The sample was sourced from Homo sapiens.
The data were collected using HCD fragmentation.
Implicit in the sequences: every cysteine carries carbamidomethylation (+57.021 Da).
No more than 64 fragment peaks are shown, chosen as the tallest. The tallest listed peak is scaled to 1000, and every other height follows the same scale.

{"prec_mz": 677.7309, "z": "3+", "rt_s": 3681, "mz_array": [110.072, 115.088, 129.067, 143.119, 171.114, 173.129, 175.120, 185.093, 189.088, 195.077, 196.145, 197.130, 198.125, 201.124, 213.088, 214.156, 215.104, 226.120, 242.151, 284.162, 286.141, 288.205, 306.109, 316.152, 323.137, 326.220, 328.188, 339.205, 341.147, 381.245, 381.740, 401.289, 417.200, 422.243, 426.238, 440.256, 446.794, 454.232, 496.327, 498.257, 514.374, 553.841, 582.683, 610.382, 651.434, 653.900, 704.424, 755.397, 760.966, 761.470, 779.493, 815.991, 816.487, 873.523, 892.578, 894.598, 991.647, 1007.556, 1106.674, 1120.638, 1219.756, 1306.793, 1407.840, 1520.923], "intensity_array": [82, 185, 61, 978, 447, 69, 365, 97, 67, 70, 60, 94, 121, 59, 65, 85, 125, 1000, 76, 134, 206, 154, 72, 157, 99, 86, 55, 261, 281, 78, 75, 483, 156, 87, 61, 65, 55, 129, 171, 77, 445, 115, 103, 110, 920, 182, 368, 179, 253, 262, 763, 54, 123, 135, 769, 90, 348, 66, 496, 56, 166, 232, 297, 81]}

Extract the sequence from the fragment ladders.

The neutral mass calculated from the precursor m/z 677.7309 and charge 3+ is 2030.171 Da.

From a start of water plus a proton (19.018), the y ions read from the C-terminal end:
y1 175.120: +156.102 = R
y2 288.205: +113.085 = L/I
y3 401.289: +113.084 = L/I
y4 514.374: +113.085 = L/I
y5 651.434: +137.060 = H
y6 779.493: +128.059 = Q
y7 892.578: +113.085 = L/I
y8 991.647: +99.069 = V
y9 1106.674: +115.027 = D
y10 1219.756: +113.082 = L/I
y11 1306.793: +87.037 = S
y12 1407.840: +101.047 = T
y13 1520.923: +113.083 = L/I
Taking the last y ion from MH+ leaves 510.26 = an unread stretch

The b ladder begins at 1.007 (a proton) and is read from the N-terminus:
b2 171.114: +170.107 = a gap that may be A + V, or G + L/I (this step gives no order)
b3 286.141: +115.027 = D

Across the two ladders, b 286.141 to the complement of y 1520.923: 225.12 = a gap that may be P + Q (this step gives no order)

Sequence with mass gaps: <gap 170.107>D<gap 225.12>LTSLDVLQHLLLR. Mass does not tell L from I, so L stands for either.

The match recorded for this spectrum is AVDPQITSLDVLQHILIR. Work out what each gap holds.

170.107: AV, 170.106 by calculation
225.12: PQ, 225.111 by calculation
Peptide mass: 2030.152 Da (calculated).

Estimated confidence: very strong, 99%
Fragment matches:
- y_1, 175.120
- y_2, 288.205
- y_3, 401.289
- y_4, 514.374
- y_5, 651.434
- y_5++, 326.220
- y_6, 779.493
- y_7, 892.578
- y_7++, 446.794
- y_8, 991.647
- y_8++, 496.327
- y_9, 1106.674
- y_9++, 553.841
- y_10, 1219.756
- y_10++, 610.382
- y_11, 1306.793
- y_11++, 653.900
- y_12, 1407.840
- y_12++, 704.424
- y_13, 1520.923
- y_13++, 760.966
- y_15++, 873.523
- y_15+++, 582.683
- b_2, 171.114
- b_3, 286.141
- y_6-NH3++, 381.740
- y_14-H2O++, 815.991
- y_14-NH3++, 816.487
- a_2, 143.119
- int SL-CO, 173.129
- int DP-CO, 185.093
- int TS, 189.088
- int PQ-CO, 198.125
- int SL, 201.124
- int DP, 213.088
- int QI-CO, 214.156
- int VD, 215.104
- int PQ, 226.120
- int QI, 242.151
- int SLD, 316.152
- int LDV, 328.188
- int PQI, 339.205
- int DPQ, 341.147
- int TSLD, 417.200
- int PQIT, 440.256
- int DPQI, 454.232
- immonium H, 110.072
- y_13++ 13C, 761.470